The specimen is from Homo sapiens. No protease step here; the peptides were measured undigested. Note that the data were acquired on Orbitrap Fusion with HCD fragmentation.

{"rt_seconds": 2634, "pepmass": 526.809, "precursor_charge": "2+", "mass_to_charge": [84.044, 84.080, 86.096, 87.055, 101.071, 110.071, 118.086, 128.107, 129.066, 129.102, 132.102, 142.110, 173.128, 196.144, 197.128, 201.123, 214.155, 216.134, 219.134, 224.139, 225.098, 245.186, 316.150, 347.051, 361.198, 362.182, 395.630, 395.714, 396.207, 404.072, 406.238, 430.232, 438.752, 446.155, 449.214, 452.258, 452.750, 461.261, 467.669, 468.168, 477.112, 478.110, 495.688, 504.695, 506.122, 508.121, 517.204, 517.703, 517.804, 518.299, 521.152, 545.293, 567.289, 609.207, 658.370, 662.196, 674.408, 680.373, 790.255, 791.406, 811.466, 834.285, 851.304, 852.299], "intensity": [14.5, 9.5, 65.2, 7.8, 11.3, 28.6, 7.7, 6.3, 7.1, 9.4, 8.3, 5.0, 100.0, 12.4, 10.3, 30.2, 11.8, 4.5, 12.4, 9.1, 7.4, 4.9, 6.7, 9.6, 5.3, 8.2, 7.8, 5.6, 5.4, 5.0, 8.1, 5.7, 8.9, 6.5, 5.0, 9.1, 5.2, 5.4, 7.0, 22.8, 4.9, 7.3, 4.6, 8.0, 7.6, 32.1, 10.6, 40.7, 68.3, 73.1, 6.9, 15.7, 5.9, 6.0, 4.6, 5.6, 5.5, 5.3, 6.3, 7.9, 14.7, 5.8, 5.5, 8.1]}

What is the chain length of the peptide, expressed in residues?
Length: 9 residues.

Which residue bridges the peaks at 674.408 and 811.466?
They sit 137.058 apart, and that matches histidine (H) (residue mass 137.059).

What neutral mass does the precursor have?
That works out to 1051.603 Da: (m/z − 1.00728) × 2.

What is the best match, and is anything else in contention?
QLHSKVDLL - 0.98

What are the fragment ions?
518.299 precursor-NH3++, 517.804 precursor-H2O++, 86.096 Imm-L/I, 110.071 Imm-H, 811.466 y_7, 84.044 Imm-Q-NH3, 214.155 a_2, 101.071 a_1, 84.080 Imm-K-NH3, 224.139 b_2-H2O, 452.258 b_8-H2O++, 132.102 y_1, 362.182 b_3-NH3, 406.238 y_7++, 791.406 b_7-NH3, 225.098 internal-HS, 430.232 internal-SKVD, 395.714 b_7-H2O++, 674.408 y_6, 396.207 b_7-NH3++, 461.261 b_8++, 361.198 b_3-H2O, 452.750 b_8-NH3++, 449.214 b_4-NH3, 245.186 y_2, 216.134 internal-SK

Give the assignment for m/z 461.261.
The peak at m/z 461.261 is assigned to b_8++, which represents the first 8 residues (QLHSKVDL), charge 2+.

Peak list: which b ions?
b8.

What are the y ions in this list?
y1, y2, y6 and y7.

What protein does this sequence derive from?
BEN domain-containing protein 3 (BEND3, Q5T5X7), residues 212 to 220.